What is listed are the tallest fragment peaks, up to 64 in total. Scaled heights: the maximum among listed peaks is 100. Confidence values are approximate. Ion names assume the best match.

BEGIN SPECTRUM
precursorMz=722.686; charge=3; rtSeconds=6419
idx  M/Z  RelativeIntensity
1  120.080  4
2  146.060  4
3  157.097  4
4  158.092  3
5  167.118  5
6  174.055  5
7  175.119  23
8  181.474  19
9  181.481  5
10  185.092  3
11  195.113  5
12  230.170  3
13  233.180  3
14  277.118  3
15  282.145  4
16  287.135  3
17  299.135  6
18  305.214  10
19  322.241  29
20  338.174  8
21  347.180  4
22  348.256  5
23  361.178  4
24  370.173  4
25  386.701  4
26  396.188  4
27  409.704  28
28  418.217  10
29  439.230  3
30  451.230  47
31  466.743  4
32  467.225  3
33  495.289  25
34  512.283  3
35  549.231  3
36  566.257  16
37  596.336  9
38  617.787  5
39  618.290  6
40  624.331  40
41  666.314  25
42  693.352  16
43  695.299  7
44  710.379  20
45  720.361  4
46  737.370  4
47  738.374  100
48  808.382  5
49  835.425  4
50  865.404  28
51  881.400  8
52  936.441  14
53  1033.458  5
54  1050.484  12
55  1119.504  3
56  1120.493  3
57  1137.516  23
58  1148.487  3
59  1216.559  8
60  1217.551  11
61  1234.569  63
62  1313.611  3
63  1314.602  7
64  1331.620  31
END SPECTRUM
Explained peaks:
y1 +R	175.119
y3 +FE	451.230
y4 +D	566.257
y5 +E	695.299
y6 +L	808.382
y7 +G	865.404
y8 +A	936.441
y9 +N	1050.484
y10 +S	1137.516
y11 +P	1234.569
y11²⁺	617.787
y12 +P	1331.620
y12²⁺	666.314
b1 +[TMTpro]-W[Trp->Kynurenin]	495.289
b2 +E	624.331
b3 +N	738.374
b4 +P	835.425
y1-NH3	158.092
y2-NH3	287.135
y4-NH3	549.231
y9-NH3	1033.458
y10-H2O	1119.504
y10-NH3	1120.493
y11-H2O	1216.559
y11-NH3	1217.551
y12-H2O	1313.611
y12-NH3	1314.602
b3-H2O	720.361
a2	596.336
a3	710.379
int(PS-CO)	157.097
int(PP-CO)	167.118
int(PS)	185.092
int(PP)	195.113
int(FE)	277.118
int(PPS)	282.145
int(PSN)	299.135
int(PSNA)	370.173
int(PPSN)	396.188
int(PPSNA)	467.225
F immonium	120.080
whole tag	305.214
y11²⁺ isotope	618.290
Ranked matches: {"[TMTpro]-W[Trp->Kynurenin]ENPPPSNAGLEDFER": 0.90}
Modified residues: a TMTpro tag on the N-terminus and oxidation to kynurenine on W1
Chemical formula: C89[13C]7H141N23[15N]2O32
Cleavages seen: 14 of 15
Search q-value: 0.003
Organism: Mus musculus
Neutral mass: 2165.036 Da
Residues the ladder does not order: F14-E15

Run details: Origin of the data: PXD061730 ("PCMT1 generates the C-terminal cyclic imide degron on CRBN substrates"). The study's record names Homo sapiens and Mus musculus. Sample conditions: run type: fraction series; material: hippocampus; tmt channels: wild type and Crbn knockout mice (4 each); fraction: 14. Digest: trypsin. Instrument and fragmentation method: Orbitrap Eclipse, HCD.